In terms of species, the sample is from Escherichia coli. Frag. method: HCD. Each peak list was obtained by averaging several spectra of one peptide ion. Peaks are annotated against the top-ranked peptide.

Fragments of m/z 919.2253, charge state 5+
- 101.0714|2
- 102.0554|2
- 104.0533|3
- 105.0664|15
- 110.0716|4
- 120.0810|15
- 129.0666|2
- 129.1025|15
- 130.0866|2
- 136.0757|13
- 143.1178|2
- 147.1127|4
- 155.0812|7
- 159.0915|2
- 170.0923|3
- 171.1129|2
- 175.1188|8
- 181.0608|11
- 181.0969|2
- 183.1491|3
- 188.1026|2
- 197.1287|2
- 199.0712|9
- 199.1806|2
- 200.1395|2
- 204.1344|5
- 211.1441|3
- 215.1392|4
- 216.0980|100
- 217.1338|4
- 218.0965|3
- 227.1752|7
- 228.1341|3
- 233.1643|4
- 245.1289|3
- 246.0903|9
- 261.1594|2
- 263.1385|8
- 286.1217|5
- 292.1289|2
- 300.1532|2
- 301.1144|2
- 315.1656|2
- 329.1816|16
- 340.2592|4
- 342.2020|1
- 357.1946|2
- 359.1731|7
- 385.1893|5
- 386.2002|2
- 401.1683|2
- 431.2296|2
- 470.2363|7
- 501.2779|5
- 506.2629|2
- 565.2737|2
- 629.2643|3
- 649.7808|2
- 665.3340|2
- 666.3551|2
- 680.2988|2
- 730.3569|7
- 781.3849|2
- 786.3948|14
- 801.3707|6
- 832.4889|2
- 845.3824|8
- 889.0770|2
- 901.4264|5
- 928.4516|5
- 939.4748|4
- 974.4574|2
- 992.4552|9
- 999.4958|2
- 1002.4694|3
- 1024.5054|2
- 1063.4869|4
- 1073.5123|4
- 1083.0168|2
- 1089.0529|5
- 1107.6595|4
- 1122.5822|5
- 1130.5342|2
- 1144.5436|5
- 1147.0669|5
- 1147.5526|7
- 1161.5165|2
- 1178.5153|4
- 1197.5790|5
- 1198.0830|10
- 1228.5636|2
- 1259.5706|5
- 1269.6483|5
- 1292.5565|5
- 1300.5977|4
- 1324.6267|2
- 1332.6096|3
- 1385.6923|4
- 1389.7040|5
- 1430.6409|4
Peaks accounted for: 101.0714: immonium Q, 102.0554: immonium E, 104.0533: immonium M, 110.0716: immonium H, 120.0810: immonium F, 129.1025: y1-H2O, 130.0866: y1-NH3, 147.1127: y1, 188.1026: a2, 199.0712: b2-NH3, 204.1344: y2, 216.0980: b2, 286.1217: int. PGM, 301.1144: int. NDA, 315.1656: y3-H2O, 329.1816: b3, 342.2020: int. IDL, 385.1893: int. PGMV, 401.1683: int. GDID, 470.2363: y4, 629.2643: int. PGMVED, 666.3551: y6-CH4SO, 730.3569: y6, 781.3849: y7-CH4SO, 845.3824: y7, 928.4516: y8-CH4SO, 992.4552: y8, 999.4958: y9-CH4SO, 1063.4869: y9, 1178.5153: y10, 1228.5636: y11-CH4SO, 1292.5565: y11
Peptide call: SQLPGMVEDAMKGDIDLEPFVTHTMSLDEINDAFDLM(ox)HEGK, 0.90
Mods: oxidation on M37
Theoretical neutral mass: 4591.0903 Da
Protein match: S-(hydroxymethyl)glutathione dehydrogenase (frmA, P25437)
Location: 321-361
Organism: Escherichia coli